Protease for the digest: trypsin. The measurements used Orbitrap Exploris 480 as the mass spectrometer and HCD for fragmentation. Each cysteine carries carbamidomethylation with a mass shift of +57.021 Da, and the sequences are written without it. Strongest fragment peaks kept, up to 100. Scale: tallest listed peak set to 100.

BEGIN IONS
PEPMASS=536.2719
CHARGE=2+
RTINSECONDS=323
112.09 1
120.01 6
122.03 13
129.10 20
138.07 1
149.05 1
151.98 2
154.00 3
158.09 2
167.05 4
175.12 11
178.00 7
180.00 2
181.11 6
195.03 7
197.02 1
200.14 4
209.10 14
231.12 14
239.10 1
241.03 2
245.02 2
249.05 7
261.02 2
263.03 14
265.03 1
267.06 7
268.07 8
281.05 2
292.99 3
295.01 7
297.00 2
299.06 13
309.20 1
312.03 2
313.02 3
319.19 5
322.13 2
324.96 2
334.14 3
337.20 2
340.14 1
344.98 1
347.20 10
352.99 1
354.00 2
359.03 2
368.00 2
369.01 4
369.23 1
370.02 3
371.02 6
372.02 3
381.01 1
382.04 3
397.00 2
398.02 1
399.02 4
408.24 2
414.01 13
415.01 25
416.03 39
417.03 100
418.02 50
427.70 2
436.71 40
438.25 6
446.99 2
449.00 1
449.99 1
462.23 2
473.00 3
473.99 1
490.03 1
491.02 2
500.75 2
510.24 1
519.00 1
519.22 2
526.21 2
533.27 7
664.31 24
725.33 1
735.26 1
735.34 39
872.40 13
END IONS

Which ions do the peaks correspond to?
175.12 y1 +R; 347.20 y3 +AT; 462.23 y4 +D; 533.27 y5 +A; 664.31 y6 +M; 735.34 y7 +A; 872.40 y8 +H; 436.71 y8++; 500.75 y9++ +K; 200.14 b2 +AK; 337.20 b3 +H; 408.24 b4 +A; 725.33 b7 +MAD; 158.09 y1-NH3; 427.70 y8-H2O++; 319.19 b3-H2O; 309.20 a3; 340.14 internal-HAM; 112.09 imm(R-NH3)

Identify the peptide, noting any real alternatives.
AKHAMADATR
Reliability: firm, 99%
Other contenders: n/a

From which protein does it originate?
Myosin heavy chain isoform C (MYH, G4V4Y8, Doryteuthis pealeii), residues 1755 to 1764 (other genes whose proteins hold it: 1).

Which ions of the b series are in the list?
b2, b3, b4 and b7.